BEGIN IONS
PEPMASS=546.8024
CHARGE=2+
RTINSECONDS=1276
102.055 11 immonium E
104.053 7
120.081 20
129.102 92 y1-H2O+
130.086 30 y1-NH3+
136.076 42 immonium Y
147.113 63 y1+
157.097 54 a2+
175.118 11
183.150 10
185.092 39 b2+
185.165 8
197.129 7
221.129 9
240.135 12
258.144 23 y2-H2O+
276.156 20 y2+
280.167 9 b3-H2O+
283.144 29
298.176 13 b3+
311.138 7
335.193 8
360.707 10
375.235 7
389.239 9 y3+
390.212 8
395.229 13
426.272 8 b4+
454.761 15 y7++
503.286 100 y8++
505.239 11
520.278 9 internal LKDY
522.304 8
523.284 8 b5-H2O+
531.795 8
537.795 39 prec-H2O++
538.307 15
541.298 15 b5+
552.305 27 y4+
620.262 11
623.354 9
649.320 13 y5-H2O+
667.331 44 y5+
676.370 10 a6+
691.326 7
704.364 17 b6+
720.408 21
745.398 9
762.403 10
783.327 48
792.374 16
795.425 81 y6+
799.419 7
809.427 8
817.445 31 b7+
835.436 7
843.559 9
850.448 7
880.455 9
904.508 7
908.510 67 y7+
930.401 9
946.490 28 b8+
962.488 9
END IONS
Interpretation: SPLKDYLEK [almost certain, 99%]
Calculated monoisotopic mass: 1091.5863 Da
Error: +3.6 ppm
Share of listed intensity explained: 69%
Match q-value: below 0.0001
From protein: Two component transcriptional regulator, LytTR family (Celly_2691, F0RAE5)
Measured neutral mass: 1091.590 Da
Residues the ladder does not order: none

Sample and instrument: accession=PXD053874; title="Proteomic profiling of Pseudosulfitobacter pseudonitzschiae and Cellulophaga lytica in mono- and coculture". Species listed for the study: Cellulophaga lytica and Pseudosulfitobacter pseudonitzschiae. The protease used was trypsin. Acquisition: HCD on Orbitrap Exploris 480.